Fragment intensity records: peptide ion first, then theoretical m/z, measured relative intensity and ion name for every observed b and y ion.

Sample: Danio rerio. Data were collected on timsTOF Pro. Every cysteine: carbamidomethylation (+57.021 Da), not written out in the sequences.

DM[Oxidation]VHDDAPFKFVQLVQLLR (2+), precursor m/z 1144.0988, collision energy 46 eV
- moz 288.203; int 0.725; id y2+
- moz 362.138; int 0.550; id b3+
- moz 499.197; int 0.700; id b4+
- moz 529.346; int 0.750; id y4+
- moz 614.224; int 0.775; id b5+
- moz 729.251; int 0.750; id b6+
- moz 741.498; int 0.275; id y6+
- moz 800.288; int 0.500; id b7+
- moz 869.557; int 1.000; id y7+
- moz 968.625; int 0.250; id y8+

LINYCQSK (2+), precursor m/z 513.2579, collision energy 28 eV
- moz 227.175; int 0.250; id b2+
- moz 234.145; int 0.478; id y2+
- moz 341.218; int 0.141; id b3+
- moz 362.203; int 0.543; id y3+
- moz 504.282; int 0.435; id b4+
- moz 522.234; int 0.924; id y4+
- moz 685.297; int 0.489; id y5+
- moz 799.340; int 1.000; id y6+
- moz 912.424; int 0.696; id y7+

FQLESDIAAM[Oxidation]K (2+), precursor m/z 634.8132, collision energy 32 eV
- moz 276.134; int 0.661; id b2+
- moz 294.148; int 0.919; id y2+
- moz 365.185; int 1.000; id y3+
- moz 389.218; int 0.290; id b3+
- moz 436.222; int 0.613; id y4+
- moz 549.307; int 0.290; id y5+
- moz 605.293; int 0.145; id b5+
- moz 664.333; int 0.177; id y6+
- moz 720.320; int 0.161; id b6+
- moz 751.365; int 0.887; id y7+
- moz 880.408; int 0.387; id y8+
- moz 975.478; int 0.371; id b9+
- moz 993.492; int 0.161; id y9+

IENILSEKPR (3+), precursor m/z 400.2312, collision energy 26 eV
- moz 272.172; int 0.151; id y2+
- moz 308.674; int 0.233; id y5++
- moz 357.177; int 0.224; id b3+
- moz 400.267; int 0.367; id y3+
- moz 421.758; int 0.257; id y7++
- moz 470.261; int 0.208; id b4+
- moz 478.780; int 0.037; id y8++
- moz 529.309; int 0.404; id y4+
- moz 543.301; int 0.196; id y9++
- moz 583.345; int 0.037; id b5+
- moz 616.341; int 1.000; id y5+
- moz 729.425; int 0.318; id y6+
- moz 842.509; int 0.118; id y7+

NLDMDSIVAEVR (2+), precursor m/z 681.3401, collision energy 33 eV
- moz 228.134; int 0.357; id b2+
- moz 343.161; int 0.671; id b3+
- moz 474.202; int 0.271; id b4+
- moz 474.267; int 0.729; id y4+
- moz 573.336; int 0.400; id y5+
- moz 589.229; int 0.300; id b5+
- moz 676.261; int 0.157; id b6+
- moz 686.420; int 0.129; id y6+
- moz 773.452; int 0.129; id y7+
- moz 888.479; int 1.000; id y8+
- moz 1019.519; int 0.300; id y9+
- moz 1134.546; int 0.400; id y10+
- moz 1247.630; int 0.257; id y11+

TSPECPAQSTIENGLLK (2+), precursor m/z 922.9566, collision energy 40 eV
- moz 260.197; int 1.000; id y2+
- moz 286.140; int 0.796; id b3+
- moz 415.182; int 0.983; id b4+
- moz 430.302; int 0.390; id y4+
- moz 544.345; int 0.898; id y5+
- moz 575.213; int 0.898; id b5+
- moz 672.266; int 0.831; id b6+
- moz 673.388; int 0.966; id y6+
- moz 743.303; int 0.237; id b7+
- moz 786.472; int 0.678; id y7+
- moz 871.361; int 0.305; id b8+
- moz 887.520; int 0.576; id y8+
- moz 958.393; int 0.356; id b9+
- moz 974.552; int 0.491; id y9+
- moz 1059.441; int 0.525; id b10+
- moz 1102.610; int 0.356; id y10+
- moz 1172.525; int 0.153; id b11+
- moz 1173.647; int 0.576; id y11+
- moz 1270.700; int 0.169; id y12+
- moz 1430.731; int 0.322; id y13+

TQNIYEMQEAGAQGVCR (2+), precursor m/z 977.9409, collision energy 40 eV
- moz 230.114; int 0.217; id b2+
- moz 335.150; int 0.396; id y2+
- moz 344.156; int 1.000; id b3+
- moz 434.218; int 0.131; id y3+
- moz 457.241; int 0.562; id b4+
- moz 491.239; int 0.564; id y4+
- moz 619.298; int 0.323; id y5+
- moz 620.304; int 0.337; id b5+
- moz 690.335; int 0.238; id y6+
- moz 747.357; int 0.815; id y7+
- moz 749.346; int 0.572; id b6+
- moz 818.394; int 0.605; id y8+
- moz 880.387; int 0.210; id b7+
- moz 947.436; int 0.612; id y9+
- moz 1008.445; int 0.113; id b8+
- moz 1075.495; int 0.496; id y10+
- moz 1137.488; int 0.220; id b9+
- moz 1206.535; int 0.526; id y11+
- moz 1208.525; int 0.242; id b10+
- moz 1265.547; int 0.042; id b11+
- moz 1335.578; int 0.266; id y12+
- moz 1336.584; int 0.249; id b12+
- moz 1464.642; int 0.007; id b13+
- moz 1498.641; int 0.392; id y13+
- moz 1521.664; int 0.030; id b14+
- moz 1611.725; int 0.012; id y14+
- moz 1620.732; int 0.052; id b15+

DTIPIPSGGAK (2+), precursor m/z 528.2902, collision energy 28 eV
- moz 217.082; int 0.434; id b2+
- moz 275.171; int 0.189; id y3+
- moz 330.166; int 0.849; id b3+
- moz 332.193; int 0.906; id y4+
- moz 419.225; int 0.943; id y5+
- moz 516.278; int 1.000; id y6+
- moz 629.362; int 0.585; id y7+
- moz 724.388; int 0.170; id b7+
- moz 726.414; int 0.868; id y8+
- moz 839.499; int 0.642; id y9+

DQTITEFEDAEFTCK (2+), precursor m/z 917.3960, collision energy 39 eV
- moz 244.093; int 0.561; id b2+
- moz 307.143; int 0.341; id y2+
- moz 345.140; int 1.000; id b3+
- moz 408.191; int 0.319; id y3+
- moz 458.225; int 0.517; id b4+
- moz 555.260; int 0.439; id y4+
- moz 559.272; int 0.121; id b5+
- moz 684.302; int 0.472; id y5+
- moz 688.315; int 0.099; id b6+
- moz 755.339; int 0.286; id y6+
- moz 835.383; int 0.472; id b7+
- moz 870.366; int 0.121; id y7+
- moz 999.409; int 0.297; id y8+
- moz 1146.477; int 0.110; id y9+
- moz 1489.651; int 0.110; id y12+